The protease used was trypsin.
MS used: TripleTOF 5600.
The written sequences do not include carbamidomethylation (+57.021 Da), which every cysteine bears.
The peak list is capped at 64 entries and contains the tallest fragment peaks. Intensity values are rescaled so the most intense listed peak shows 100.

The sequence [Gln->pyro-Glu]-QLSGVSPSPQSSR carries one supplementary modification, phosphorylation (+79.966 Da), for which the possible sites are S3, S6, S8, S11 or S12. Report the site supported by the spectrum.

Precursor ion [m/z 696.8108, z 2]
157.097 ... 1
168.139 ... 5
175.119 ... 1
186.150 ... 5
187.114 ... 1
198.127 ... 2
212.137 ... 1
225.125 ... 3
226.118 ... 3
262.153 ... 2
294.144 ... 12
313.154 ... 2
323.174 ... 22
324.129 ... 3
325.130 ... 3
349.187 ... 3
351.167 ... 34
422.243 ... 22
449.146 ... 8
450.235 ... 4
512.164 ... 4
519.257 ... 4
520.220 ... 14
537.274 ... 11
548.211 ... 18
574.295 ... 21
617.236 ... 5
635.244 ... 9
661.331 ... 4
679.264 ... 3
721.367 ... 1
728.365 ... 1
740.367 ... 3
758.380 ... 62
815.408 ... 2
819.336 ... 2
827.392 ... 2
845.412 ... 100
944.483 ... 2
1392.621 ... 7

So it is S3: [Gln->pyro-Glu]-QLS[Phospho]GVSPSPQSSR. Modification at S3 explains b4 at 449.146, b5 at 548.211 and y8 at 845.412; modification at S6 does not. Judged by b5 at 548.211, y7 at 758.380 and y8 at 845.412, the fit is to S3 and not to S8. Ion evidence (y5 at 574.295, y7 at 758.380 and y8 at 845.412) fits S3, not S11.

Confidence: 99%
Identified fragments:
- internal-GV, 157.10
- y1, 175.12
- b2, 225.13
- internal-PQ, 226.12
- y2, 262.15
- b3-H3PO4, 294.14
- internal-SPQ, 313.15
- y3, 349.19
- b4-H3PO4, 351.17
- b4, 449.15
- b5-H3PO4, 450.24
- a5, 520.22
- b6-H3PO4, 537.27
- b5, 548.21
- y5, 574.30
- b6-H2O, 617.24
- b6, 635.24
- y6, 661.33
- y7-H2O, 740.37
- y7, 758.38
- b8, 819.34
- y8-H2O, 827.39
- y8, 845.41
- y9, 944.48
- parent, 1392.62